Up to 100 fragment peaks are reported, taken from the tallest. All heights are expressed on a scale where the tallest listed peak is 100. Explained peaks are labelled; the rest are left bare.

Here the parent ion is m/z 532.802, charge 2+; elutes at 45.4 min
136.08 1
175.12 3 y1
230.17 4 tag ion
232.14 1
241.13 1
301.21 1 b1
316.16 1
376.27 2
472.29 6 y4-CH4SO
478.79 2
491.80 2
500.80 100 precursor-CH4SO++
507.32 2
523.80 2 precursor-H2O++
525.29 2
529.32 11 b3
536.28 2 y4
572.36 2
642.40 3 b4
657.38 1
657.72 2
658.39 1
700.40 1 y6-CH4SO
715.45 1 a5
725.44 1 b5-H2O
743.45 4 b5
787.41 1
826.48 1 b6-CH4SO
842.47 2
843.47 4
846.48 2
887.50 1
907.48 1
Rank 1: [TMT6plex]-ALDLTM[Oxidation]R
P(correct): 99%
Mods: a TMT 6/10/11-plex tag on the N-terminus and oxidation on M6
Molecular formula: C42[13C]4H82N11[15N]O14S
Calculated monoisotopic mass: 1063.5899 Da
Share of listed intensity explained: 81%
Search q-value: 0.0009
Source protein: Cytochrome b-c1 complex subunit 7 (UQCRB, A0ABI7YQP3)
Species: Felis catus
Measured neutral mass: 1063.589 Da

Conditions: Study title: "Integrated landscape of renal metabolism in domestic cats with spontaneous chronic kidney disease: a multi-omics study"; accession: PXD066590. The material is from Felis catus. Peptides were generated by digestion with trypsin. Measurements were performed with Orbitrap Fusion Lumos as the instrument.